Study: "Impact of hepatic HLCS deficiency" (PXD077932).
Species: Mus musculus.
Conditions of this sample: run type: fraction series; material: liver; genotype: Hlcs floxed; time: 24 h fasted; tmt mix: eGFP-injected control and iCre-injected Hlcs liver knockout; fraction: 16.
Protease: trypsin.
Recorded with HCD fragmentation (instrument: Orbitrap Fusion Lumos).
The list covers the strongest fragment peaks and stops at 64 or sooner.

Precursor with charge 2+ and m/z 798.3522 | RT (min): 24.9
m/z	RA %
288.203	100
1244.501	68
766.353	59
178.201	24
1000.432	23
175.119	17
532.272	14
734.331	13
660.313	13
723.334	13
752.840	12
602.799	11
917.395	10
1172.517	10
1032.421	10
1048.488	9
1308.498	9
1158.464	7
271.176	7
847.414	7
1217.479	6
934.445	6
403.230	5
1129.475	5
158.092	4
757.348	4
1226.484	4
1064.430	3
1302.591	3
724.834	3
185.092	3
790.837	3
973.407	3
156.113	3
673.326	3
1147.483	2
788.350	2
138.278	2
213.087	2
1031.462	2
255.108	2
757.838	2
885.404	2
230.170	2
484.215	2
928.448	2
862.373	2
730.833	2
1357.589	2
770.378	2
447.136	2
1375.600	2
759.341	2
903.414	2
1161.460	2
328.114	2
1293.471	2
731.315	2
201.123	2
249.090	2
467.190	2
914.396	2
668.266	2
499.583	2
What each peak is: 288.203 y2, 1244.501 b11-CH4SO, 766.353 precursor-CH4SO(2+), 1000.432 b9-CH4SO, 175.119 y1, 532.272 y4, 734.331 y6, 660.313 y11(2+), 602.799 y10(2+), 1048.488 y9, 1308.498 b11, 271.176 y2-NH3, 847.414 y7, 934.445 y8, 403.230 y3, 1129.475 b10-CH4SO, 158.092 y1-NH3, 1064.430 b9, 1302.591 y11-NH3, 724.834 y12(2+), 213.087 b2-CH4SO, 1031.462 y9-NH3, 885.404 b8-CH4SO, 484.215 b4-CH4SO, 862.373 b7, 1357.589 b12-CH4SO, 447.136 int SDED, 328.114 b3-CH4SO, 201.123 int SL, 249.090 a2
Best hit: M(ox)EDRNSLSDEDLR
Posterior probability: 99%
Could also be: none found
PTMs: oxidation on M1 | Precursor error: +0.3 ppm | Share of listed intensity explained: 73% | Backbone bonds with an ion: 11 of 12 | From protein: Cytochrome P450 4A14 (Cyp4a14, O35728) | Organism: Mus musculus | Measured neutral mass: 1594.690 Da